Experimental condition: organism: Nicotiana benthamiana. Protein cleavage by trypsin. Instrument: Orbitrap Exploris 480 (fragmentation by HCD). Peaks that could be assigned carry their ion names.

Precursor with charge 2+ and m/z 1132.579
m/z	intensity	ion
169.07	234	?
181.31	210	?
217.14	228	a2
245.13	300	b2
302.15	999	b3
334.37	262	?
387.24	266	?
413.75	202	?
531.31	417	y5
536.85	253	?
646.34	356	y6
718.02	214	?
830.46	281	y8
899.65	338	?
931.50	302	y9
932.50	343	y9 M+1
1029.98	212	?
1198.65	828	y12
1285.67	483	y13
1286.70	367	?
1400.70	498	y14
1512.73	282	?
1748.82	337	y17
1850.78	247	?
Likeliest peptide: IMGITGYQDSPAVTLADLEAAK
Conf.: 0.90
Lower-ranked matches: none found
PTMs: none | Elemental formula: C99H162N24O34S | Explained intensity: 64% | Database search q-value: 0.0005 | Order not shown by the fragments: I1-M2, I4-T5, G6-Q8, P11-V13, L15-A16, L18-K22